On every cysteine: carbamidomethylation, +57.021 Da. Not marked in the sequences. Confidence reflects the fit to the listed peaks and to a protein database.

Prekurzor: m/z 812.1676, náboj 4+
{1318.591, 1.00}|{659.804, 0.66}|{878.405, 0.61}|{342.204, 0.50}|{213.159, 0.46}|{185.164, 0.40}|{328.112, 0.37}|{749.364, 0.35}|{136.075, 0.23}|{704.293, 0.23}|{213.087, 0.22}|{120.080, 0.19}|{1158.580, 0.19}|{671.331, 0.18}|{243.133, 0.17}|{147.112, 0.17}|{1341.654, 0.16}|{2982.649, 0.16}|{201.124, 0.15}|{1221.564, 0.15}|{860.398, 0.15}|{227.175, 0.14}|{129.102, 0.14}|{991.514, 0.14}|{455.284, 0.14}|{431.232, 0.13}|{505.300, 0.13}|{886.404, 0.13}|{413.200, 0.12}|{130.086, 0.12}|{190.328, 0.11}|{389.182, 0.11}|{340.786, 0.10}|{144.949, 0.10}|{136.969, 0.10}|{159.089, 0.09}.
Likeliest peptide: VLELPYQGEELSMVILLPDDIEDESTGLK
Probability: 90%
Molecular formula: C144H233N31O51S | Theoretical neutral mass: 3244.6312 Da | Mass error: +3.1 ppm | Share of listed intensity explained: 82% | Bonds covered: 11 of 28 | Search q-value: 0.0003 | Species: Homo sapiens
Interpreted peaks:
* 1318.591 = y(12)
* 659.804 = y(12) 2+
* 878.405 = y(8)
* 342.204 = b(3)
* 213.159 = b(2)
* 185.164 = a(2)
* 328.112 = internal PDD
* 749.364 = y(7)
* 136.075 = Y immonium
* 213.087 = internal PD
* 1158.580 = b(10)
* 243.133 = internal LE
* 147.112 = y(1)
* 1341.654 = b(12)-NH3
* 201.124 = y(4)-NH3 2+
* 1221.564 = y(11)
* 860.398 = y(8)-H2O
* 227.175 = internal IL
* 129.102 = y(1)-H2O
* 991.514 = y(9)
* 455.284 = b(4)
* 431.232 = internal LSMV
* 505.300 = y(5)
* 130.086 = y(1)-NH3
* 389.182 = internal PYQ

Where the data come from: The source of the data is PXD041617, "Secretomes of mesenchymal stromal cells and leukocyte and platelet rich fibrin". Biological source: Homo sapiens. Recorded for this sample: material: L-PRF conditioned medium; extract: conditioned medium, 3 kDa ultrafiltration. Digest: trypsin. MS2 spectra: HCD, acquired on LTQ Orbitrap Elite.